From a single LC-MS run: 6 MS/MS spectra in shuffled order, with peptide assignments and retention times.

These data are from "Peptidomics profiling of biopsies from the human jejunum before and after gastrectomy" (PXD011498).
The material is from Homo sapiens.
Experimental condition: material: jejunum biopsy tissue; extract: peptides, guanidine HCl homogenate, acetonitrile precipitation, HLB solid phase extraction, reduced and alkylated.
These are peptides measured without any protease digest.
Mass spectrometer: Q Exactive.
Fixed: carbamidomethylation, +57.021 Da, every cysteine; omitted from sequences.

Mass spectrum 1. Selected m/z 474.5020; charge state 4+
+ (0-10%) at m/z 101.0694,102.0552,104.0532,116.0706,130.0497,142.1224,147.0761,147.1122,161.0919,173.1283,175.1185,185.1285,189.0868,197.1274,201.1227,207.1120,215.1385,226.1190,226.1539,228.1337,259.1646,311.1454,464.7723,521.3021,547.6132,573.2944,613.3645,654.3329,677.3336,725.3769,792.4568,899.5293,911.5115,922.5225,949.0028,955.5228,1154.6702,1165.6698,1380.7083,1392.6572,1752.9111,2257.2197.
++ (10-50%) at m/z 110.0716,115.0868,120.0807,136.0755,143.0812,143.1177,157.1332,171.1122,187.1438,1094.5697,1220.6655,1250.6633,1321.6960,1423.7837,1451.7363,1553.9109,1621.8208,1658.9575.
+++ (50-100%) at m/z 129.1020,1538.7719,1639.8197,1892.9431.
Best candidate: AAITSACHKYFEKAGLK
How sure: 0.99
Runners-up: none close
Annotation:
1639.8197  y14+
1538.7719  y13+
129.1020  y1-H2O+
136.0755  imm Y
115.0868  a2+
1451.7363  y12+
110.0716  imm H
120.0807  imm F
1621.8208  y14-H2O+
143.0812  b2+
157.1332  int. AI-CO
143.1177  int. GL-CO
1220.6655  y10+
187.1438  int. IT-CO
171.1122  int. GL
1752.9111  y15+
1380.7083  y11+
102.0552  imm E
215.1385  int. IT
147.1122  y1+
792.4568  y7+
197.1274  int. IT-H2O
955.5228  y8+
185.1285  int. AI
161.0919  int. TS-CO
189.0868  int. TS
Retention time: 31.5 min

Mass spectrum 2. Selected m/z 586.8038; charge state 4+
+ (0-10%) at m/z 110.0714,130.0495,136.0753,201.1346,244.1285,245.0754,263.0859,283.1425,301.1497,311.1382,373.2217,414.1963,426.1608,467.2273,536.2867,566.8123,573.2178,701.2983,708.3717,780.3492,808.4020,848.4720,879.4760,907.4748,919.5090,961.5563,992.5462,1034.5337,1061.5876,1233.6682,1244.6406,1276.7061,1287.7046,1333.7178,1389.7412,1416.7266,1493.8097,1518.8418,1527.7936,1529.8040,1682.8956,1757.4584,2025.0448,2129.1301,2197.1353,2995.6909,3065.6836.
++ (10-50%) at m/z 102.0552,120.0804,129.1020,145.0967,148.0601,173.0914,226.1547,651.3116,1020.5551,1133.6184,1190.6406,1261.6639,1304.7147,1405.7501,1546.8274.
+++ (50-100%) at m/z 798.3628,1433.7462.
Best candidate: TAAGVDHRVILGNELPKFYDE
How sure: 0.99
Runners-up: none close
Annotation:
1433.7462  b14+
798.3628  y6+
1304.7147  b13+
1405.7501  a14+
148.0601  y1+
145.0967  a2+
651.3116  int. PKFYD
173.0914  b2+
1020.5551  b10+
102.0552  imm E
226.1547  int. PK
1546.8274  b15+
120.0804  imm F
136.0753  imm Y
373.2217  int. PKF
1416.7266  b14-NH3+
130.0495  y1-H2O+
907.4748  b9+
780.3492  y6-H2O+
263.0859  y2+
2197.1353  b20+
1276.7061  a13+
536.2867  int. PKFY
283.1425  b4-H2O+
110.0714  imm H
808.4020  b8+
244.1285  b3+
1529.8040  b15-NH3+
301.1497  b4+
245.0754  y2-H2O+
414.1963  int. LGNE
573.2178  y4+
311.1382  int. FY
879.4760  a9+
708.3717  b14-H2O++
1518.8418  a15+
Retention time: 48.6 min

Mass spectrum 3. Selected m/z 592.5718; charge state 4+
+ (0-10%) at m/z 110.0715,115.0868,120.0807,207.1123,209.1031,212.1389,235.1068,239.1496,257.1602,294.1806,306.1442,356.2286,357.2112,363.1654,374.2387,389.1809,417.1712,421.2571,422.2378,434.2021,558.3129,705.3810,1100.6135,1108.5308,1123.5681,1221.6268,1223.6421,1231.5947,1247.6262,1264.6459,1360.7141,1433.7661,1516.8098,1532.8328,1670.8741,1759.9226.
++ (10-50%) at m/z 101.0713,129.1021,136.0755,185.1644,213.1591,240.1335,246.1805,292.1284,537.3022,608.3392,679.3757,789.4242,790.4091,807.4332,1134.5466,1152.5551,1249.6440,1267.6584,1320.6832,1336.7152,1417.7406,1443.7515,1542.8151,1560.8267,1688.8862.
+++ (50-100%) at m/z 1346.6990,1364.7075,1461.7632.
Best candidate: VLAHHFGKEFTPPVQAAYQKV
How sure: 0.99
Runners-up: none close
Annotation:
1364.7075  b12+
1461.7632  b13+
1346.6990  b12-H2O+
1560.8267  b14+
1443.7515  b13-H2O+
185.1644  a2+
679.3757  y6+
136.0755  imm Y
246.1805  y2+
608.3392  y5+
1267.6584  b11+
537.3022  y4+
1688.8862  b15+
1249.6440  b11-H2O+
101.0713  imm Q
1542.8151  b14-H2O+
807.4332  y7+
1336.7152  a12+
292.1284  int. YQ
213.1591  b2+
790.4091  y7-NH3+
1433.7661  a13+
1532.8328  a14+
374.2387  y3+
357.2112  y3-NH3+
294.1806  int. PPV
422.2378  int. PPVQ
434.2021  int. QAAY
558.3129  b5+
110.0715  imm H
209.1031  int. AH
1100.6135  y10+
356.2286  y3-H2O+
1670.8741  b15-H2O+
363.1654  int. AYQ
257.1602  int. QK
120.0807  imm F
207.1123  int. AY-CO
705.3810  b6+
1759.9226  b16+
421.2571  b4+
306.1442  int. AAY
235.1068  int. AY
Retention time: 39.5 min

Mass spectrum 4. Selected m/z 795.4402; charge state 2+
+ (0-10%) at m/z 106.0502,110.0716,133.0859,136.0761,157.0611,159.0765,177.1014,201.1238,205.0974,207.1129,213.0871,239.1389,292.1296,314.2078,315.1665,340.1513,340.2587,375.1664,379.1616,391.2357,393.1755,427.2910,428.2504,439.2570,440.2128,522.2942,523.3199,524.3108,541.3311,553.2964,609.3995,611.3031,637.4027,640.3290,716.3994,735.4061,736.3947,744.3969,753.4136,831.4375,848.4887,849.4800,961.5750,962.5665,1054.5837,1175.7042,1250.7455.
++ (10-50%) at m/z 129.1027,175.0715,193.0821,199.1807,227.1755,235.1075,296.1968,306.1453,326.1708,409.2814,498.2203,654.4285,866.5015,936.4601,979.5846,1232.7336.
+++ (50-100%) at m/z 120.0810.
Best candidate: LLLSLNPDIITGFSS
How sure: 0.98
Runners-up: none close
Annotation:
120.0810  imm F
193.0821  y2+
227.1755  b2+
979.5846  b9+
199.1807  a2+
866.5015  b8+
409.2814  b4-H2O+
175.0715  y2-H2O+
1232.7336  b12-H2O+
326.1708  int. PDI
498.2203  y5+
306.1453  int. TGF
235.1075  int. FS
936.4601  y9+
296.1968  int. LLS-H2O
654.4285  b6+
1175.7042  b11-H2O+
440.2128  int. LNPD
393.1755  int. TGFS
427.2910  b4+
205.0974  int. GF
340.2587  b3+
1250.7455  b12+
439.2570  int. PDII
177.1014  int. GF-CO
961.5750  b9-H2O+
292.1296  int. GFS
849.4800  b8-NH3+
611.3031  y6+
428.2504  int. LSLN
201.1238  int. LS
379.1616  y4-H2O+
314.2078  int. LLS
962.5665  b9-NH3+
106.0502  y1+
213.0871  int. PD
848.4887  b8-H2O+
207.1129  int. FS-CO
340.1513  y3+
159.0765  int. TG
315.1665  int. SLN
Retention time: 79.4 min

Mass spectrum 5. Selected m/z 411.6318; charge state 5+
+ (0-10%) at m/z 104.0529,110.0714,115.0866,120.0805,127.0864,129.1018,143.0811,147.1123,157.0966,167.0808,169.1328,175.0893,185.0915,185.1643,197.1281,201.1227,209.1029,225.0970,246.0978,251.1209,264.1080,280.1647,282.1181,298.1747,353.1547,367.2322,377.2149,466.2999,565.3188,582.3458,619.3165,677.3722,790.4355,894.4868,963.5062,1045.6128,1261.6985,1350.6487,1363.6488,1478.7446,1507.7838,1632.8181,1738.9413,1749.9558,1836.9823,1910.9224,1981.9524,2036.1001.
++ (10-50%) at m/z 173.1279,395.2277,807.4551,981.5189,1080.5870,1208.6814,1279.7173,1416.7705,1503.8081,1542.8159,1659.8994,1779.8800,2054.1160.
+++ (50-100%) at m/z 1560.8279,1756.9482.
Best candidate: PSLPVGSHAKVSSPQPRGPR
How sure: 0.99
Runners-up: none close
Annotation:
1560.8279  y15+
1756.9482  y17+
2054.1160  prec+
1659.8994  y16+
1279.7173  y12+
1416.7705  y13+
981.5189  y9+
1208.6814  y11+
1080.5870  y10+
807.4551  y7+
1542.8159  y15-H2O+
395.2277  b4+
1503.8081  y14+
173.1279  int. SL-CO
894.4868  y8+
1738.9413  y17-H2O+
298.1747  b3+
110.0714  imm H
367.2322  a4+
280.1647  b3-H2O+
169.1328  int. PV-CO
185.0915  b2+
157.0966  a2+
167.0808  b2-H2O+
963.5062  y9-H2O+
565.3188  y5-NH3+
353.1547  int. GSHA
282.1181  int. GSH
201.1227  int. SL
377.2149  b4-H2O+
209.1029  int. HA
582.3458  y5+
197.1281  int. PV
790.4355  y7-NH3+
1261.6985  y12-H2O+
225.0970  int. SH
264.1080  int. GSH-H2O
Retention time: 32.7 min

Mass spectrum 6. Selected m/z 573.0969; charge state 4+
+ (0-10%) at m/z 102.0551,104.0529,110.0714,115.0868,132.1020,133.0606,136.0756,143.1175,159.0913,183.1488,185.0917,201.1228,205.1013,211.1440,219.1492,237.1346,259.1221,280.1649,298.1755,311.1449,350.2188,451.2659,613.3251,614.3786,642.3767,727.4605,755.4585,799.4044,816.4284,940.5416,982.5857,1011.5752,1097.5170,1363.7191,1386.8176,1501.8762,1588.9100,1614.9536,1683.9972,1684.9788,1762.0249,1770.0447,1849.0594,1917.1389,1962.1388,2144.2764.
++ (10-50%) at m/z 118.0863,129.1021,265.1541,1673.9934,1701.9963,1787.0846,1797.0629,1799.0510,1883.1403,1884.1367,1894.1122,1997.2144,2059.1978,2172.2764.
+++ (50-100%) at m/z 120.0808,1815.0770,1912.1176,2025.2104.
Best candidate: MLRQIIGQAKKHPSLIPLFV
How sure: 0.99
Runners-up: none close
Annotation:
1815.0770  b16+
2025.2104  b18+
1912.1176  b17+
120.0808  imm F
2172.2764  b19+
1884.1367  a17+
1997.2144  a18+
118.0863  y1+
1701.9963  b15+
1787.0846  a16+
265.1541  y2+
1797.0629  b16-H2O+
1673.9934  a15+
1894.1122  b17-H2O+
183.1488  int. IP-CO
2144.2764  a19+
211.1440  int. IP
1588.9100  b14+
110.0714  imm H
1684.9788  b15-NH3+
1386.8176  b12-H2O+
1683.9972  b15-H2O+
642.3767  b5+
201.1228  b3++
755.4585  b6+
298.1755  int. PSL
614.3786  a5+
1501.8762  b13+
940.5416  b8+
1011.5752  b9+
280.1649  int. PSL-H2O
185.0917  int. PS
727.4605  a6+
104.0529  imm M
Retention time: 51.7 min